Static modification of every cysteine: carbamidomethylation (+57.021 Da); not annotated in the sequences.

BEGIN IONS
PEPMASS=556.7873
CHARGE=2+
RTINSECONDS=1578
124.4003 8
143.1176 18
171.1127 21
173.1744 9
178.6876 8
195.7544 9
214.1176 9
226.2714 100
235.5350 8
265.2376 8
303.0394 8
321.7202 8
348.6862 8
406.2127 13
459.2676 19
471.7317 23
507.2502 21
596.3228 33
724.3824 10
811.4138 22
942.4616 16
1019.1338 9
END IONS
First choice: VAMSQHGLNR, 99%
Modifications: none
Matched intensity: 50%
Cleavages seen: 6 of 9
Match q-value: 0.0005
Protein match: Large ribosomal subunit protein uL6 alpha-beta domain-containing protein (CHLRE_09g415950v5, A8J503)
Location: 85-94
Species: Chlamydomonas reinhardtii
Order not shown by the fragments: G7-R10
Peaks accounted for:
459.2676,y4
596.3228,y5 +H
724.3824,y6 +Q
811.4138,y7 +S
406.2127,y7^2+
942.4616,y8 +M
471.7317,y8^2+
507.2502,y9^2+ +A
171.1127,b2 +VA
143.1176,a2

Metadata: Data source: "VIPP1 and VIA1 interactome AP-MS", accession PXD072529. Organisms in this study: Synechocystis sp. PCC 6803 and Chlamydomonas reinhardtii. Sample conditions: extract: co-immunoprecipitation eluate, in-gel trypsin digest. Proteolysis: trypsin. Fragmentation was done with HCD.